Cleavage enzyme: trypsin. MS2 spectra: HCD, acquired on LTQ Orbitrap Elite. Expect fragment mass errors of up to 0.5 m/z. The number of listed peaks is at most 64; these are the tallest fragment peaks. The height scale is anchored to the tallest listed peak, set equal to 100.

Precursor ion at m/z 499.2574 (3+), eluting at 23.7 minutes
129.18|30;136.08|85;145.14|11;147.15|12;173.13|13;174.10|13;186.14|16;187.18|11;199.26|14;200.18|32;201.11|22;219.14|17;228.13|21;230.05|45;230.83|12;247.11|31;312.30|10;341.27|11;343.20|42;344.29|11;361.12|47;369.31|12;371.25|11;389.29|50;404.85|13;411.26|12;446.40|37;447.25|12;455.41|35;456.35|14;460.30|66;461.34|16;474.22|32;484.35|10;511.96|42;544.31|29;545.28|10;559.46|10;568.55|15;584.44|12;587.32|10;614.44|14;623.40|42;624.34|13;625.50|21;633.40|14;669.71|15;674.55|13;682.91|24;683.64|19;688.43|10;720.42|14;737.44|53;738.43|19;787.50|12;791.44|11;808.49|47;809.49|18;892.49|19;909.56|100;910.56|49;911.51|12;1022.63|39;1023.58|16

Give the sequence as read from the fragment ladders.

Precursor m/z 499.2574 at 3+ works out to 1494.750 Da neutral mass.

y ions in order from the C-terminus, measured from water plus a proton (19.018):
y1 147.15: +128.13 = K/Q
y 389.29: +242.14 = a gap, perhaps E + L/I, or K/Q + N
y 460.30: +71.01 = A
y 623.40: +163.10 = Y
y 737.44: +114.04 = N
y 808.49: +71.05 = A
y 909.56: +101.07 = T
y 1022.63: +113.07 = L/I
Delta mass, final y ion to intact peptide (MH+): 473.13 = a gap (residues unknown)

Here is the b series, read from the N-terminus and starting from a proton (1.007):
b2 247.11: +246.10 = a gap, perhaps D + M, or F + V, or M(+15.99) + V
b3 361.12: +114.01 = N
b4 474.22: +113.10 = L/I
b5 587.32: +113.10 = L/I
b6 688.43: +101.11 = T

So far the sequence reads (246.10 Da)NLLTANYA(242.14 Da)(K/Q), with masses in place of the unread parts. L is written for L/I.

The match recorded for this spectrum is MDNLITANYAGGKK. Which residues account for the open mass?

246.10 = MD (calculated 246.067)
242.14 = GGK (calculated 242.138)
The whole peptide comes to 1494.750 Da, against 1494.750 measured.

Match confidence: secure
Labelled peaks:
129.18 y(1)-H2O
136.08 immonium Y
147.15 y(1)
219.14 a(2)
247.11 b(2)
312.30 y(6)²⁺
361.12 b(3)
369.31 y(7)²⁺
371.25 y(4)-H2O or b(7)-H2O²⁺
389.29 y(4)
404.85 y(8)²⁺
455.41 y(9)²⁺
460.30 y(5)
461.34 y(5) iso1
474.22 b(4)
511.96 y(10)²⁺
568.55 y(11)²⁺
587.32 b(5)
623.40 y(6)
624.34 y(6) iso1
625.50 y(12)²⁺
682.91 y(13)²⁺
688.43 b(6)
720.42 y(7)-NH3
737.44 y(7)
738.43 y(7) iso1
791.44 y(8)-NH3
808.49 y(8)
809.49 y(8) iso1
892.49 y(9)-NH3
909.56 y(9)
910.56 y(9) iso1
1022.63 y(10)
1023.58 y(10) iso1